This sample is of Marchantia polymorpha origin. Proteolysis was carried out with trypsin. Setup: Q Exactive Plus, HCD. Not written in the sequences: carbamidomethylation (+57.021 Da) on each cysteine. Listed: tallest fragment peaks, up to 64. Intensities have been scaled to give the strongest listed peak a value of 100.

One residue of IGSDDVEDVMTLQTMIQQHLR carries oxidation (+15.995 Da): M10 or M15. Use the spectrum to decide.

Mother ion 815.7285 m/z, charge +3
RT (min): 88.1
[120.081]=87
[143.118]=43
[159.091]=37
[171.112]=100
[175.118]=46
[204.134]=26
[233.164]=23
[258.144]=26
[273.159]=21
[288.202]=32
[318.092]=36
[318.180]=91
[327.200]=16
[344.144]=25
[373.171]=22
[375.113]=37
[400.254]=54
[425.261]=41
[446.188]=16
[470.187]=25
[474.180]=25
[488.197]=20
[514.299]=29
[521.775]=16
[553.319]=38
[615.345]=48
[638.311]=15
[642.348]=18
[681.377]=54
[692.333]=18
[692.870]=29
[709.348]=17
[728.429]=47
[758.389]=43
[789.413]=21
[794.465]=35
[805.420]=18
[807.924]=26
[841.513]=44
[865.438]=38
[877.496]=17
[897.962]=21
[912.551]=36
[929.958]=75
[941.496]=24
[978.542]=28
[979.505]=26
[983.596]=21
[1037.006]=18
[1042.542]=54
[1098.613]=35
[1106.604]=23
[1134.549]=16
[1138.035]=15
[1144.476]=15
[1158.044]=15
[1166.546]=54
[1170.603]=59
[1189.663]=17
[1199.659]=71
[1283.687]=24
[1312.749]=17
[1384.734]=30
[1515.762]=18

With the modification on M15 there is a fit to y8 at 1042.542, y9 at 1170.603 and y11 at 1384.734; with it on M10 there is not. Site = M15; peptide = IGSDDVEDVMTLQTM[Oxidation]IQQHLR.

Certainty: secure
Peak identities:
a2	143.118
b2	171.112
y1	175.118
b3	258.144
y2	288.202
int. SDD	318.092
int. DVE	344.144
b4	373.171
int. GSDD	375.113
y3	425.261
b5-H2O	470.187
b5	488.197
y8++	521.775
y4	553.319
y10++	642.348
y5	681.377
y11++	692.870
y12++	758.389
y6	794.465
y13++	807.924
y14++	865.438
y7-CH4SO	877.496
y15-CH4SO++	897.962
y15++	929.958
y7	941.496
y8-CH4SO	978.542
y17++	1037.006
y8	1042.542
y9-CH4SO	1106.604
y20-CH4SO++	1134.549
y19++	1138.035
b11-H2O	1144.476
y20++	1166.546
y9	1170.603
y10	1283.687
y11	1384.734
y12	1515.762